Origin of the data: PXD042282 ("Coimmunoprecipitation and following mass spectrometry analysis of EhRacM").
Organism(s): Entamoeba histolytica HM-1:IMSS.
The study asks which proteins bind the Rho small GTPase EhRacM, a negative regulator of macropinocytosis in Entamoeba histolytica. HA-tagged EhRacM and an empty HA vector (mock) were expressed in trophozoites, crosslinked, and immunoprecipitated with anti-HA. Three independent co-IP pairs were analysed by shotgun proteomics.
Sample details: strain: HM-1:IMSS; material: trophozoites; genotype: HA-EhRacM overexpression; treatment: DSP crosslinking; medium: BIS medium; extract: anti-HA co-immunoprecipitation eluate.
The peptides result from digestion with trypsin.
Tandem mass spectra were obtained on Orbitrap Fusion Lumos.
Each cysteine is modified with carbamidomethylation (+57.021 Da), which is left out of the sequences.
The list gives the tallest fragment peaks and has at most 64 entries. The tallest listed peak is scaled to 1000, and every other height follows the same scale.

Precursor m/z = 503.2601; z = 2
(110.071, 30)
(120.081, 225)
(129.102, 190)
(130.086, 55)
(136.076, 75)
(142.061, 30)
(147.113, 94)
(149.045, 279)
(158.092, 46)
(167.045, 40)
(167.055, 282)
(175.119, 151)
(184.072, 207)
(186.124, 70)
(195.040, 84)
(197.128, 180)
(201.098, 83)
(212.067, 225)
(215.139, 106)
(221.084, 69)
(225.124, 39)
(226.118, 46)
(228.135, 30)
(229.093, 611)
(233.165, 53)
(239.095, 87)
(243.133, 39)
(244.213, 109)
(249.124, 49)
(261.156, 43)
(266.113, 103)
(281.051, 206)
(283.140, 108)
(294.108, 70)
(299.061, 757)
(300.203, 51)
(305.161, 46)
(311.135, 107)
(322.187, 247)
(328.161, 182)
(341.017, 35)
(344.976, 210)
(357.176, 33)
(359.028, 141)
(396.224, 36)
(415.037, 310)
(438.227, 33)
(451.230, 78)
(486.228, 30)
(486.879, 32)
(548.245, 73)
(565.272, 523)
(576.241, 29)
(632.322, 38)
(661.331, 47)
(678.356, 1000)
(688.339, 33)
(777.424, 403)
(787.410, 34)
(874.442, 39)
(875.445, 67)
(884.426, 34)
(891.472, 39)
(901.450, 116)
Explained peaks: F immonium 120.08; y1-NH3 158.09; y1 175.12; a2 201.10; b2-NH3 212.07; int. LN 228.14; b2 229.09; y4 2+ 283.14; y2-NH3 305.16; b3-NH3 311.14; y2 322.19; b3 328.16; int. LNE 357.18; y3 451.23; y4-NH3 548.25; y4 565.27; y5-NH3 661.33; y5 678.36; y6 777.42; y7-NH3 874.44; y7 891.47
Call: NNVLNEFR (0.99)
Chemical formula: C43H68N14O14; Calculated monoisotopic mass: 1004.5039 Da; Error: +1.7 ppm; Matched intensity: 48%; Cleavages seen: 7 of 7; Source protein: RNA helicase (EHI_093900, C4LYI1); Observed mass: 1004.506 Da; Order not shown by the fragments: none